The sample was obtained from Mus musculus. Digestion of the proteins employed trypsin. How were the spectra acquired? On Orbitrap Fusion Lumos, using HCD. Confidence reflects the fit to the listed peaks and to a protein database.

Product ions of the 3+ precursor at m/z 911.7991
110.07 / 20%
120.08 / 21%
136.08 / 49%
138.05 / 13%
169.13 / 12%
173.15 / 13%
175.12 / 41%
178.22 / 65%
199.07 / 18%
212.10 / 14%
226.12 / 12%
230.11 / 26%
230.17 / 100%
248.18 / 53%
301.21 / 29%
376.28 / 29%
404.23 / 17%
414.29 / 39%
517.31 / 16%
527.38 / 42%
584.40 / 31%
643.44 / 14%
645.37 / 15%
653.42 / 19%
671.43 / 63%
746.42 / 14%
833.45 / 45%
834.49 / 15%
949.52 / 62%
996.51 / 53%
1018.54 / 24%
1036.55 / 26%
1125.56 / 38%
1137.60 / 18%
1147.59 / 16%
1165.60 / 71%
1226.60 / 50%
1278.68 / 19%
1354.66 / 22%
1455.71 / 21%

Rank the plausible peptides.
(tmt)-AILGSYDSELTQTEYSTQLTQR
Posterior probability: 0.99

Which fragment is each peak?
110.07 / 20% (unknown)
120.08 / 21% (unknown)
136.08 / 49% (Y immonium)
138.05 / 13% (unknown)
169.13 / 12% (unknown)
173.15 / 13% (unknown)
175.12 / 41% (y1)
178.22 / 65% (unknown)
199.07 / 18% (unknown)
212.10 / 14% (int(TQ-H2O))
226.12 / 12% (unknown)
230.11 / 26% (int(TQ))
230.17 / 100% (cleaved tag)
248.18 / 53% (unknown)
301.21 / 29% (b1)
376.28 / 29% (unknown)
404.23 / 17% (y3)
414.29 / 39% (b2)
517.31 / 16% (y4)
527.38 / 42% (b3)
584.40 / 31% (b4)
643.44 / 14% (a5)
645.37 / 15% (y5)
653.42 / 19% (b5-H2O)
671.43 / 63% (b5)
746.42 / 14% (y6)
833.45 / 45% (y7)
834.49 / 15% (b6)
949.52 / 62% (b7)
996.51 / 53% (y8)
1018.54 / 24% (b8-H2O)
1036.55 / 26% (b8)
1125.56 / 38% (y9)
1137.60 / 18% (a9)
1147.59 / 16% (b9-H2O)
1165.60 / 71% (b9)
1226.60 / 50% (y10)
1278.68 / 19% (b10)
1354.66 / 22% (y11)
1455.71 / 21% (y12)

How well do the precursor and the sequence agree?
The calculated m/z equals 911.7975; accordingly, the error equals +1.7 ppm.

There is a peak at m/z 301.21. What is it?
m/z 301.21 corresponds to b1, i.e. the first residue (A), charge 1+.

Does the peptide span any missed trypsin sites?
None.